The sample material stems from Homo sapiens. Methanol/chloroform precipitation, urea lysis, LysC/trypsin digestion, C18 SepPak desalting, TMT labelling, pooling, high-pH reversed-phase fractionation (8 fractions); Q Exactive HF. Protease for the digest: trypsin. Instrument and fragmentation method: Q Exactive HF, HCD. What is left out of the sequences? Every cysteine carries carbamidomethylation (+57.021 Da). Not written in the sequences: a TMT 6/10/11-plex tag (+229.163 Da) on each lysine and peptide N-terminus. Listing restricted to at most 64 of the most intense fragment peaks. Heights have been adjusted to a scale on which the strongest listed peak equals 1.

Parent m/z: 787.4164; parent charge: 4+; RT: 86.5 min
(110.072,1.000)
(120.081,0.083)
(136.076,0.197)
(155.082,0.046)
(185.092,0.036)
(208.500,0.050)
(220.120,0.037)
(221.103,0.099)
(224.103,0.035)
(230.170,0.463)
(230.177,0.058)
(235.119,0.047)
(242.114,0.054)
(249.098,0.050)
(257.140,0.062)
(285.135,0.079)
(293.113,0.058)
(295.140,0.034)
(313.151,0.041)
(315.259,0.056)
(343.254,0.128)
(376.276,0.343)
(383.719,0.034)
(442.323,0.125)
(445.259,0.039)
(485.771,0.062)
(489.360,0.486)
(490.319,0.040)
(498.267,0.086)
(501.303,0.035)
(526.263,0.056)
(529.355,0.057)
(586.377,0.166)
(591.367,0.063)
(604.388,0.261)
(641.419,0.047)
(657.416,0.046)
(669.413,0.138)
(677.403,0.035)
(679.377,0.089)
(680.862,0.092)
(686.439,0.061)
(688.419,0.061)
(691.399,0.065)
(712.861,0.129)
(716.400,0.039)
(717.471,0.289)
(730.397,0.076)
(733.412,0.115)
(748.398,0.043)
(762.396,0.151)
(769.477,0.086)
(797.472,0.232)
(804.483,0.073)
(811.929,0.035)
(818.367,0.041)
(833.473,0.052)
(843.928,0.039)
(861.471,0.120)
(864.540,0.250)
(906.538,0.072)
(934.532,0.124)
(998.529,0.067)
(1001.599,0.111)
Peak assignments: imm(H) (110.072), imm(F) (120.081), imm(Y) (136.076), int(PG) (155.082), int(PGS-18) (224.103), cleaved tag (230.170), int(HP) (235.119), int(PGS) (242.114), int(HF-28) (257.140), int(HF) (285.135), int(YE) (293.113), int(PGSA) (313.151), a1 (315.259), b1 (343.254), y1 (376.276), b2 (442.323), y2 (489.360), y6^2 (501.303), b3 (529.355), b4 (586.377), y3 (604.388), b5-64 (669.413), b13^2 (712.861), y4 (717.471), b5 (733.412), b14^2 (762.396), b6-64 (797.472), a6 (833.473), b15^2 (843.928), b6 (861.471), y5 (864.540), b7-64 (934.532), b7 (998.529), y6 (1001.599)
Putative IDs:
1. LVSGM(+15.99)QHPGSAGGVYETTQHFIDIK [almost certain]
Elemental formula: C134[13C]8H222N34[15N]2O42S
Error: +2.9 ppm
Explained intensity: 77%
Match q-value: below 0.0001
Protein match: Protein ERGIC-53 (LMAN1, P49257)
Order not shown by the fragments: P8-G13, E16-Q19